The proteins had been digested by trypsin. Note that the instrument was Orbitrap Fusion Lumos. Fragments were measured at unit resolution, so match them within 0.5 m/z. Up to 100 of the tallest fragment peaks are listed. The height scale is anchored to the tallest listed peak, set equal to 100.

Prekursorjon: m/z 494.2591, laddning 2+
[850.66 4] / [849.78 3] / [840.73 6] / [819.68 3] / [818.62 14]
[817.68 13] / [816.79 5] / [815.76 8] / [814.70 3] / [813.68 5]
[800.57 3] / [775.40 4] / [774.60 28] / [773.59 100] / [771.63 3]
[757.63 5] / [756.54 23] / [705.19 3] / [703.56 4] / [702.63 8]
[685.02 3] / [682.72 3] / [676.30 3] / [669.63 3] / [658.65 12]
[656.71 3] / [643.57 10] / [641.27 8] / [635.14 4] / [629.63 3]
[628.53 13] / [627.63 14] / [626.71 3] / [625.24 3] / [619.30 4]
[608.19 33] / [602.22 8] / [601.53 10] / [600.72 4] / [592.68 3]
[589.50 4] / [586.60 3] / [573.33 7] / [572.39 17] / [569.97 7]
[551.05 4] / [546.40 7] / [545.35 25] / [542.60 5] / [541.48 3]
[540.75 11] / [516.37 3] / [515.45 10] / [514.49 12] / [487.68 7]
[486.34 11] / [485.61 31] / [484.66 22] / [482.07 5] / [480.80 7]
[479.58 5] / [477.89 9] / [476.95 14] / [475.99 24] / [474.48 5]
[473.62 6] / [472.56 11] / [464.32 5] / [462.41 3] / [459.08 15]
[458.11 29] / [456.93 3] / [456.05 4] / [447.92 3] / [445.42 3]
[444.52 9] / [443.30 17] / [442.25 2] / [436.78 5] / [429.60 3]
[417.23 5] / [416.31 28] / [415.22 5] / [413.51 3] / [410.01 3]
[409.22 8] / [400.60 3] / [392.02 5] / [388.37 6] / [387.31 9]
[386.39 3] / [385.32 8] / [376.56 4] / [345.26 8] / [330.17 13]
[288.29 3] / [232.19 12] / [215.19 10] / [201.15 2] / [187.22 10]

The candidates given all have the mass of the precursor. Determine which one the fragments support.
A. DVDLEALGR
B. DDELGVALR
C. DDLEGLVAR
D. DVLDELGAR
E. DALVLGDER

Candidate A. The counts of b and y ions that match are 15 for A, 9 for B, 8 for C, 11 for D and 5 for E.

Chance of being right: 0.99
Peak assignments:
187.22  a2
215.19  b2
232.19  y2
330.17  b3
345.26  y3
387.31  y7^2
416.31  y4
417.23  y4 13C
443.30  b4
485.61  p-18^2
545.35  y5
546.40  y5 13C
572.39  b5
573.33  b5 13C
756.54  b7
757.63  b7 13C
773.59  y7
774.60  y7 13C